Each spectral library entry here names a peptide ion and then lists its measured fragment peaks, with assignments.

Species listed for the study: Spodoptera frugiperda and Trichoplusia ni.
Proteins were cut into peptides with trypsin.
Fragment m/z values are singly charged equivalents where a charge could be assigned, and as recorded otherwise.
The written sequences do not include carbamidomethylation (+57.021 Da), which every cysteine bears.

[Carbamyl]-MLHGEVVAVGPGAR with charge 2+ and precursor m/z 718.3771
147.0591 2 a1
166.0615 1
175.0539 7 b1
175.1194 3 y1
195.0879 5 HG internal
223.1558 2 LH-CO internal
251.1505 4 LH internal
306.1185 1 HGE-H2O internal
308.1724 1 LHG internal
324.1309 4 HGE internal
382.1934 8
397.2019 4 a3
400.2311 3 y4
408.1709 2
423.1997 3 HGEV internal
425.1969 9 b3
437.2125 1 LHGE internal
440.2274 4 y5-NH3
457.2522 12 y5
482.2194 4 b4
522.2678 2
556.3221 7 y6
568.2556 2
583.2627 1 a5
593.3067 1
594.2310 2
611.2598 8 b5
627.3586 16 y7
635.3478 1
667.3276 2
692.3801 1
693.2899 1
710.3341 6 b6
726.4273 24 y8
809.3968 4 b7
825.4952 22 y9
837.4338 1
880.4346 3 b8
936.5194 2 y10-H2O
954.5378 18 y10
993.5427 3 y11-H2O
1011.5595 100 y11
1130.6079 5 y12-H2O
1148.6187 75 y12
1158.5964 2
1226.6659 6
1261.6962 1
1261.7052 6 y13
1357.7050 2
1374.7307 2
1392.7437 12
1400.7119 1
1417.7383 5
1435.7501 23 prec
Match confidence: probable, 90%

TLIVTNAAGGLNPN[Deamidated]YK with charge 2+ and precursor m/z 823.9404
120.0804 5
129.1019 34 y1-H2O
136.0753 11 Y immonium
155.0827 9
187.1446 60 a2
212.2334 9
215.1394 100 b2
249.1604 43
277.1547 15
310.1769 49 y2
328.2239 57 b3
504.2373 9
522.2571 90 y4
603.3475 13
749.3934 12
863.4294 16 y8
934.4628 15 y9
1005.5109 15 y10
1093.5656 25
1103.5944 11
1110.6550 10
1119.5399 18 y11
1220.5945 37 y12
1232.6056 11
1256.6251 10
1319.6619 12 y13
1361.6713 18
1369.6885 11
1398.6357 26
1489.7753 25
Match confidence: confident, 99%